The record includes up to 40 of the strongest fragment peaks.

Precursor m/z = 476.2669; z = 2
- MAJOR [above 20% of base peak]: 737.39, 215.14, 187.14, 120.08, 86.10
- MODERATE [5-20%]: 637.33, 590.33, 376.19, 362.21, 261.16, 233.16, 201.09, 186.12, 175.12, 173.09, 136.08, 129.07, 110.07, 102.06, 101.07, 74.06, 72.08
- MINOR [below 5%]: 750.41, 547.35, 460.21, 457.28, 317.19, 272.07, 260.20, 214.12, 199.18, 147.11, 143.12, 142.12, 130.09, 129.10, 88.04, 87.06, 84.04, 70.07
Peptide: TLFITGGSR
How sure: 0.99
Alternative assignments: none found
PTMs: none
Molecular formula: C42H70N12O13
Monoisotopic mass: 950.5185 Da
Mass error: +0.8 ppm
Bond coverage: 4 of 8
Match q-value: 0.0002
Neutral mass: 950.519 Da
Residues the ladder does not order: T1-L2, I4-T5, G6-S8
Assignments: 175.12 [y1], 376.19 [y4], 590.33 [y6], 737.39 [y7], 215.14 [b2], 362.21 [b3], 460.21 [y5-NH3], 457.28 [b4-H2O], 74.06 [a1], 187.14 [a2], 233.16 [LF-CO internal], 261.16 [LF internal], 86.10 [imm(L/I)], 120.08 [imm(F)]

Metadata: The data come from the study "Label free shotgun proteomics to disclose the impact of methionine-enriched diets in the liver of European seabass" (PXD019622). Taxonomy: Dicentrarchus labrax. Recorded for this sample: material: liver; time: 85 days of feeding. Proteolysis was carried out with trypsin. The instrument used was Q Exactive.